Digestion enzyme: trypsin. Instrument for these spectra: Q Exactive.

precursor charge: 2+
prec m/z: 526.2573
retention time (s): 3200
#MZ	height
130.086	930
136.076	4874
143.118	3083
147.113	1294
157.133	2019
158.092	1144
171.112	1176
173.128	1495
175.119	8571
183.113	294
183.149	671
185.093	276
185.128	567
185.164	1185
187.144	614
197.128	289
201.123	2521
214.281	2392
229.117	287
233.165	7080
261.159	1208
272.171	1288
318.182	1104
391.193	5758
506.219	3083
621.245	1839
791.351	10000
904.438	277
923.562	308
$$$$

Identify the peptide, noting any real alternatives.
FLGLDDSER
How sure: confident
Alternatives: nothing close

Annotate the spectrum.
  143.118 internal-LG-CO
  158.092 y1-NH3
  171.112 internal-LG
  175.119 y1
  201.123 internal-LD-CO
  229.117 internal-LD
  233.165 a2
  261.159 b2
  318.182 b3
  391.193 y3
  506.219 y4
  621.245 y5
  791.351 y7
  904.438 y8

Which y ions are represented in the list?
y1, y3, y4, y5, y7 and y8.

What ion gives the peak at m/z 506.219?
It is y4 at m/z 506.219: the last 4 residues (DSER), charge 1+.

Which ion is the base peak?
The ion at m/z 791.351 is y7, corresponding to the last 7 residues (GLDDSER), charge 1+.

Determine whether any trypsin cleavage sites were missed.
No site was missed.